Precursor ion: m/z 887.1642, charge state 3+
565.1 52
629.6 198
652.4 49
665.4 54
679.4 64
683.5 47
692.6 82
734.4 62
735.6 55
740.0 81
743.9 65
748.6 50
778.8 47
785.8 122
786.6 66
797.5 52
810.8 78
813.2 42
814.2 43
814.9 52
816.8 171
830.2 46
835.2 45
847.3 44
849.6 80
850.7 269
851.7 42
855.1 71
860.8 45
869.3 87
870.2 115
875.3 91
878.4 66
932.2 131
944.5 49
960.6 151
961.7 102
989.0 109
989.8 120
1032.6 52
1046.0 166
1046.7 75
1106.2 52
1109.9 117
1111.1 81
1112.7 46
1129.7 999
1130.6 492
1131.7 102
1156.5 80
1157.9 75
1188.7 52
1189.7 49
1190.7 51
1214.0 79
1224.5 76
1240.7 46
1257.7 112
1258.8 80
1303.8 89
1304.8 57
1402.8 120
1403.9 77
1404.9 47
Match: LVNDKLNYPVFVKPANLGSSVGISK
Estimated probability: 0.99
Also possible: none
Modifications: none | Monoisotopic mass: 2658.4745 Da | Intensity explained: 59% | Protein match: D-alanine--D-alanine ligase (ddl, A6QIS7) | Position in protein: 165-189 | Species: Staphylococcus aureus | Measured neutral mass: 2658.471 Da | Residues the ladder does not order: L1-V2, N3-D4, P9-V10, A15-L17, G18-K25
Fragment ions:
y8: 734.4
y11: 1032.6
y12: 1129.7
y13: 1257.7
y13 2+: 629.6
y17 2+: 850.7
y18 2+: 932.2
y19 2+: 989.0
y20 2+: 1046.0
y21 2+: 1109.9
y23 3+: 816.8
b6: 683.5
b7: 797.5
b8: 960.6
b10: 1156.5
b11: 1303.8
b11 2+: 652.4
b12: 1402.8
y10-NH3: 944.5
y13-NH3: 1240.7
b6-H2O: 665.4
y12 13C: 1130.6
y13 13C: 1258.8
b11 13C: 1304.8
b12 13C: 1403.9

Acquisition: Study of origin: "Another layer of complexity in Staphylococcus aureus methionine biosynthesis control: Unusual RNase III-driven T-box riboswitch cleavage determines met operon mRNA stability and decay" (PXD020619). Sample from Staphylococcus aureus subsp. aureus str. Newman. Sample conditions: strain: Newman; material: cells; medium: chemically defined medium without methionine; treatment: methionine addition after methionine deprivation; dose: 10 mM methionine; time: 60 min after methionine addition; method: Orbitrap Elite, label-free. Digestion: trypsin. Tandem mass spectra were obtained by CID. Fragment tolerance: 0.5 m/z.